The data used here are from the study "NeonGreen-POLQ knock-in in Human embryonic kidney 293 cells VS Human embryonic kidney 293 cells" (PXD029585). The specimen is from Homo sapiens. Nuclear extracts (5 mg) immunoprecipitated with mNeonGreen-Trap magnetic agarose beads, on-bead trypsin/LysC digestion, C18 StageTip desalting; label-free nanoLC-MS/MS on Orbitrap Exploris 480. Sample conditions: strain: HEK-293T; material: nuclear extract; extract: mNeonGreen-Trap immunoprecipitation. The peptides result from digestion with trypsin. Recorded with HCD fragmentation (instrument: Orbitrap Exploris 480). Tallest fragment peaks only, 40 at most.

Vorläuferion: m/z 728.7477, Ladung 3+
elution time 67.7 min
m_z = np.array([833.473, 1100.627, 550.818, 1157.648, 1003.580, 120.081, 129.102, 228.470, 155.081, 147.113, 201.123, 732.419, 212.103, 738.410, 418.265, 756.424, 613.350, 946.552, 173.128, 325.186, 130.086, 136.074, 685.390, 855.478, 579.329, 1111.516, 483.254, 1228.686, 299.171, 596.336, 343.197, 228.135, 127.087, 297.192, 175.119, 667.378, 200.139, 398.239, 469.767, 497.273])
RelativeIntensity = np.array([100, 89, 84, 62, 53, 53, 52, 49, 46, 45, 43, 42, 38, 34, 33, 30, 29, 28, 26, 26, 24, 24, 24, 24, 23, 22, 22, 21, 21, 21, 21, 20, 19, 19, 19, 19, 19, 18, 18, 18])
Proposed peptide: LSGTVGVAAVTAGPGLTNTVTAVK
Confidence in the match: 0.99
Mods: none | Elemental formula: C95H166N26O32 | Calculated monoisotopic mass: 2183.2161 Da | Precursor error: +2.3 ppm | Share of listed intensity explained: 79% | Cleavages seen: 12 of 23 | Precursor neutral mass: 2183.221 Da
Fragment annotation:
y(8)	833.473
y(11)	1100.627
y(11)(2+)	550.818
y(12)	1157.648
y(10)	1003.580
y(1)-H2O	129.102
int GP	155.081
y(1)	147.113
b(2)	201.123
y(7)	732.419
int GPG	212.103
b(9)-H2O	738.410
y(4)	418.265
b(9)	756.424
y(9)	946.552
a(2)	173.128
int GPGL	325.186
y(1)-NH3	130.086
b(8)	685.390
y(12)(2+)	579.329
int PGLTN	483.254
y(13)	1228.686
int GVAA	299.171
b(7)-H2O	596.336
int AAVT	343.197
int GVA	228.135
int GP-CO	127.087
b(8)-H2O	667.378
b(6)-H2O	497.273